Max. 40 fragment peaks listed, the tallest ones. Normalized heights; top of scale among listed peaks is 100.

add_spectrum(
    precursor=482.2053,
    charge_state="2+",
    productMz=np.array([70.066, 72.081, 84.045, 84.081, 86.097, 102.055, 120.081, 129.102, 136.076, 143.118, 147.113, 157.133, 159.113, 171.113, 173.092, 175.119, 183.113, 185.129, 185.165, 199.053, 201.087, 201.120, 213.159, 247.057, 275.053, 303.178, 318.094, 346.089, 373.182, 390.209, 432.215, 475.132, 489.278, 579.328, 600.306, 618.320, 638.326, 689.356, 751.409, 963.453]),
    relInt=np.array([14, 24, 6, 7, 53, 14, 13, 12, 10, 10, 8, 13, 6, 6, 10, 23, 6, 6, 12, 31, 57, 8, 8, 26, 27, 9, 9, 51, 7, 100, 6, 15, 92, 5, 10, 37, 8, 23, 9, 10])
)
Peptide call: C[Pyro-carbamidomethyl]MAEVSQR (confidence 0.75)
Measured neutral mass: 962.396 Da
What each peak is: {"72.081": "imm V", "84.045": "imm E-H2O", "102.055": "imm E", "173.092": "int. AE-CO", "175.119": "y1", "201.087": "int. AE", "247.057": "a2", "275.053": "b2", "303.178": "y2", "318.094": "a3", "346.089": "b3", "373.182": "y3-NH3", "390.209": "y3", "475.132": "b4", "489.278": "y4", "600.306": "y5-H2O", "618.320": "y5", "689.356": "y6"}

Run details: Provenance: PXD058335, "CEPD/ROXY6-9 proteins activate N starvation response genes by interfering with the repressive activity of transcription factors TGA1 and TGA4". Sampled organism(s): Arabidopsis thaliana. Sample conditions: strain: Col-0; material: root; treatment: biotin 150 µM, 1 h; extract: streptavidin pull-down of biotinylated proteins. Proteins were cut into peptides with trypsin. Data acquired on Q Exactive HF. The peak lists were processed by MaxQuant, which moves fragments of known charge to their 1+ m/z.